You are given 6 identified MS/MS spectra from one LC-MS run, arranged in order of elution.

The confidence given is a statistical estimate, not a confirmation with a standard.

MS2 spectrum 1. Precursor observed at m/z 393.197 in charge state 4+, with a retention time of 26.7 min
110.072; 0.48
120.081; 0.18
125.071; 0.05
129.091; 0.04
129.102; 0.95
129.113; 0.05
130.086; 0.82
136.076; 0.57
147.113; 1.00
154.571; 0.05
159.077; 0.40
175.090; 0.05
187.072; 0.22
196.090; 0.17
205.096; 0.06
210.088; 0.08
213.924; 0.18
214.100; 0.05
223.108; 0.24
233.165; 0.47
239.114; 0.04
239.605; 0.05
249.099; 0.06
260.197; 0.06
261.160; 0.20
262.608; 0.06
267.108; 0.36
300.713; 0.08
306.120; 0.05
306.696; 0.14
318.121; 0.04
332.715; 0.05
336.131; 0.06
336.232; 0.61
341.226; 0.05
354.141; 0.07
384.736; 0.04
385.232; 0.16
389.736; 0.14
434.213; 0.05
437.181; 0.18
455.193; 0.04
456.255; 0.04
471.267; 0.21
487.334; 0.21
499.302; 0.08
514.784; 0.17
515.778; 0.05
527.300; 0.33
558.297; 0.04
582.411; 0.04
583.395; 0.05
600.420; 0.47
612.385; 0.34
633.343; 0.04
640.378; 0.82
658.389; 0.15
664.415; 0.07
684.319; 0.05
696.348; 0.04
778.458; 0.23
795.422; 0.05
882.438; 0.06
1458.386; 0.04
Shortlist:
1. HESTSSYNYRVVK, probability 99%
Protein match: Inositol 1,4,5-trisphosphate-gated calcium channel ITPR1 (Itpr1, P11881)
Annotation:
  147.113 y1
  664.415 y5
  332.715 y5^2
  778.458 y6
  389.736 y6^2
  471.267 y7^2
  514.784 y8^2
  558.297 y9^2
  267.108 b2
  354.141 b3
  455.193 b4
  129.102 y1-H2O
  130.086 y1-NH3
  249.099 b2-H2O
  336.131 b3-H2O
  437.181 b4-H2O
  262.608 b5-H2O^2
  306.120 b6-H2O^2
  239.114 a2
  434.213 internal NYR
  110.072 immonium H
  129.113 immonium R
  136.076 immonium Y

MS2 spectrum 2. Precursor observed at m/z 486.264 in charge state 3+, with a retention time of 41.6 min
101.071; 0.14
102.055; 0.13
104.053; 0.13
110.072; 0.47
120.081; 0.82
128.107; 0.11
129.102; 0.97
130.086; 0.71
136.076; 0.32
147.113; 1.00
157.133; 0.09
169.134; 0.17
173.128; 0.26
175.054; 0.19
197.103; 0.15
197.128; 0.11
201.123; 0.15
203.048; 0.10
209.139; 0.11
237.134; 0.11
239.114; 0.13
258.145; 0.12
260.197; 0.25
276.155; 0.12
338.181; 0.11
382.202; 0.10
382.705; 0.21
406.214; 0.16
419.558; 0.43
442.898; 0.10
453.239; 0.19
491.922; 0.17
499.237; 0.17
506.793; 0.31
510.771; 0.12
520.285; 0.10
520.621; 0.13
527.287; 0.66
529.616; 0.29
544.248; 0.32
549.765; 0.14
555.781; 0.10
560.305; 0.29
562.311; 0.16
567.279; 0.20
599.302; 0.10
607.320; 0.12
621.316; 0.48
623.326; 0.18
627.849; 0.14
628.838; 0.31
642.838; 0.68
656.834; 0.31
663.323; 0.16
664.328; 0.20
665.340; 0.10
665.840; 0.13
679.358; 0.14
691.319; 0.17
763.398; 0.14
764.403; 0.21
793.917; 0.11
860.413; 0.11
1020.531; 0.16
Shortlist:
1. VTHVMIRCQELK, probability 99%
Protein match: Tyrosine-protein phosphatase non-receptor type 11 (Ptpn11, P35235)
Annotation:
  147.113 y1
  260.197 y2
  1020.531 y8
  510.771 y8^2
  560.305 y9^2
  628.838 y10^2
  419.558 y10^3
  679.358 y11^2
  453.239 y11^3
  201.123 b2
  338.181 b3
  599.302 b10^2
  129.102 y1-H2O
  130.086 y1-NH3
  173.128 a2
  101.071 immonium Q
  102.055 immonium E
  104.053 immonium M
  110.072 immonium H

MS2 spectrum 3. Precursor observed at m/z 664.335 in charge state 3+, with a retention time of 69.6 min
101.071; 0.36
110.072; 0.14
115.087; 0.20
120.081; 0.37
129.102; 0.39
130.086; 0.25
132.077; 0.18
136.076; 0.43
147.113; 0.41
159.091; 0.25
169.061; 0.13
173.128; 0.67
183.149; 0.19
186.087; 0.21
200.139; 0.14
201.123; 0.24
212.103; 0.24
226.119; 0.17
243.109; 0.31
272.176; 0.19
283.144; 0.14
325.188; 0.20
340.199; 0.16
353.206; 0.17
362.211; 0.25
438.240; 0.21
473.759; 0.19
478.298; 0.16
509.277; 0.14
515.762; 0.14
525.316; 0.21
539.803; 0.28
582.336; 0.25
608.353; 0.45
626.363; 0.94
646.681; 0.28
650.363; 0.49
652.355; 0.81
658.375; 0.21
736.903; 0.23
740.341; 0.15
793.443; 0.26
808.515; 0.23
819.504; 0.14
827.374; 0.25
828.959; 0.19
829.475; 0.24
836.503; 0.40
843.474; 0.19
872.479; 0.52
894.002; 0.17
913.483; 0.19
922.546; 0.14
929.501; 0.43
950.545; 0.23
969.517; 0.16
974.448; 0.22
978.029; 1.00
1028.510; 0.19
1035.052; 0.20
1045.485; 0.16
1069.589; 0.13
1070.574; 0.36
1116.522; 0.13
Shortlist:
1. ALRPPDPQAAFSYEETAK, probability 90%
Protein match: Plexin-B1 (Plxnb1, Q8CJH3)
Annotation:
  147.113 y1
  740.341 y6
  827.374 y7
  974.448 y8
  1045.485 y9
  1116.522 y10
  650.363 b6
  438.240 b8^2
  473.759 b9^2
  509.277 b10^2
  129.102 y1-H2O
  130.086 y1-NH3
  200.139 y2-H2O
  201.123 y2-NH3
  101.071 immonium Q
  120.081 immonium F
  136.076 immonium Y

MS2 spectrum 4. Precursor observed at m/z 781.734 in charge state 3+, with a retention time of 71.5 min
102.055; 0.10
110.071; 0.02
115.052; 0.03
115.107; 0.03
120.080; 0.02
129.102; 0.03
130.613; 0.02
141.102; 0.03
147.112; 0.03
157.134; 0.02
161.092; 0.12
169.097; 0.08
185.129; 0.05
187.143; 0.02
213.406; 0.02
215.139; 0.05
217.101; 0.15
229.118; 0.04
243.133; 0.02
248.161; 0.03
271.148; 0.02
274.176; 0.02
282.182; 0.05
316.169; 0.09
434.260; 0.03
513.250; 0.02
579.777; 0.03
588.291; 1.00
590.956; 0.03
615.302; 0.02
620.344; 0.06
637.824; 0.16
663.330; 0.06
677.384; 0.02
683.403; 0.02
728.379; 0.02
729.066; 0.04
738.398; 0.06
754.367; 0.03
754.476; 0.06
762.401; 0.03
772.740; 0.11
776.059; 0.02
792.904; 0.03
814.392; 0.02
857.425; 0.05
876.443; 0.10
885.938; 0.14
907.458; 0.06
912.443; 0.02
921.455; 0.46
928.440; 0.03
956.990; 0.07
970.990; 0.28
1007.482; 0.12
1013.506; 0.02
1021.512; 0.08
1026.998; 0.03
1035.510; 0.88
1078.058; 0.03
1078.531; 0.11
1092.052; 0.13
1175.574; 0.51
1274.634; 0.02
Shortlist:
1. TLVEIRANRADSEEEGAVELAA, probability 90%
Protein match: Cytoplasmic dynein 1 intermediate chain 1 (Dync1i1, O88485)
Annotation:
  161.092 y2
  274.176 y3
  215.139 b2
  620.344 b11^2
  728.379 b13^2
  792.904 b14^2
  857.425 b15^2
  885.938 b16^2
  921.455 b17^2
  970.990 b18^2
  1035.510 b19^2
  1092.052 b20^2
  912.443 b17-H2O^2
  1026.998 b19-NH3^2
  187.143 a2
  776.059 precursor-NH3^3
  102.055 immonium E

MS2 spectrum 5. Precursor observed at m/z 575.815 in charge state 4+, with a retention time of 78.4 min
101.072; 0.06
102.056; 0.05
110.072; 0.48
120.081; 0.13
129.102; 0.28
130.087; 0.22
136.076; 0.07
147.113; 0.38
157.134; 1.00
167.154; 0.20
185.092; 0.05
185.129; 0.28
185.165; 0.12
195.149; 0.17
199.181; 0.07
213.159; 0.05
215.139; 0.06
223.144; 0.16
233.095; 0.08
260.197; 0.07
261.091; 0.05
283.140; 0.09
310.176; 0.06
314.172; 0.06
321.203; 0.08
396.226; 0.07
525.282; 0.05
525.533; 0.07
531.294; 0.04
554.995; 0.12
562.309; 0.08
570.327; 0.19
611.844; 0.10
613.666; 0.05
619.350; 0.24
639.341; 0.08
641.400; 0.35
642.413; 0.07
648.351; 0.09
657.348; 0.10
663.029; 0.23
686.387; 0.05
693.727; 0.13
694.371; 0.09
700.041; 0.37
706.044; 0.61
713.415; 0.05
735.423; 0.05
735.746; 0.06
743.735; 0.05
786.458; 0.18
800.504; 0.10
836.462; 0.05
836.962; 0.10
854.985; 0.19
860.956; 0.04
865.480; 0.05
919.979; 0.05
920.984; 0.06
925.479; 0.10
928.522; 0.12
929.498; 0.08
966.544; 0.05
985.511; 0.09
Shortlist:
1. AIEMFHFRGPSQVGDRLVLK, probability 90%
Protein match: Acyl-coenzyme A thioesterase 11 (Acot11, Q8VHQ9)
Annotation:
  147.113 y1
  260.197 y2
  800.504 y7
  786.458 y14^2
  854.985 y15^2
  570.327 y15^3
  928.522 y16^2
  619.350 y16^3
  663.029 y17^3
  706.044 y18^3
  743.735 y19^3
  185.129 b2
  314.172 b3
  129.102 y1-H2O
  130.087 y1-NH3
  157.134 a2
  185.092 internal PS
  185.165 internal LV-CO
  213.159 internal LV
  233.095 internal EM-CO
  261.091 internal EM
  101.072 immonium Q
  102.056 immonium E
  110.072 immonium H
  120.081 immonium F

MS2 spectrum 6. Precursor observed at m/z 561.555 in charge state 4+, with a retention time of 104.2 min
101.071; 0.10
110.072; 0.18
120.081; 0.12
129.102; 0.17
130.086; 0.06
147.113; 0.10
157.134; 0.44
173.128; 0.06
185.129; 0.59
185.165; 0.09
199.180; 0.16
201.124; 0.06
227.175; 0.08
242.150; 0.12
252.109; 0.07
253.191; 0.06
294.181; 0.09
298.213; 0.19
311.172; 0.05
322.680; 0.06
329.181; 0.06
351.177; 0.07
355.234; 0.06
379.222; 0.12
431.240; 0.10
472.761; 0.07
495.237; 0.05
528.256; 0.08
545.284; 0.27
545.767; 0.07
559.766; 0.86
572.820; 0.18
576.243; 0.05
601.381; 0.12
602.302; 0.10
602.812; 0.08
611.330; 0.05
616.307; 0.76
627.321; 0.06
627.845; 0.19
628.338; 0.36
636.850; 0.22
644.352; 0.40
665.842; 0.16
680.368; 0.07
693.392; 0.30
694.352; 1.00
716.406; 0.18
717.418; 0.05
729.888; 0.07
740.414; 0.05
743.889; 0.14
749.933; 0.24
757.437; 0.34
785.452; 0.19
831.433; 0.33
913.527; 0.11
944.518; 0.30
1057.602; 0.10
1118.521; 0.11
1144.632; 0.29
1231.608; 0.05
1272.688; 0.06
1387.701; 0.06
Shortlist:
1. [Gln->pyro-Glu]-QPTHESRIGELVGVLVNHFK, probability 99%
Protein match: Unconventional myosin-Id (Myo1d, Q5SYD0)
Annotation:
  147.113 y1
  294.181 y2
  431.240 y3
  545.284 y4
  644.352 y5
  322.680 y5^2
  757.437 y6
  379.222 y6^2
  913.527 y8
  576.243 b5
  1118.521 b10
  559.766 b10^2
  1231.608 b11
  616.307 b11^2
  665.842 b12^2
  1387.701 b13
  694.352 b13^2
  743.889 b14^2
  129.102 y1-H2O
  130.086 y1-NH3
  528.256 y4-NH3
  627.321 y5-NH3
  740.414 y6-NH3
  252.109 internal NH
  351.177 internal VNH
  101.071 immonium Q
  110.072 immonium H
  120.081 immonium F

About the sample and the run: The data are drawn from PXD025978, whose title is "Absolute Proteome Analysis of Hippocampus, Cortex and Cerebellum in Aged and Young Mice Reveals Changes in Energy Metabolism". The sample was sourced from Mus musculus. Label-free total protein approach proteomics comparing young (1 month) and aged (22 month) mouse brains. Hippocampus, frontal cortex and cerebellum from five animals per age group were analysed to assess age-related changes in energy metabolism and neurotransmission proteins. Experimental condition: strain: C57BL/10J; extract: SDS lysate, MED FASP LysC and trypsin digest. Enzyme: trypsin. Fragment spectra were generated by HCD and measured on Q Exactive HF.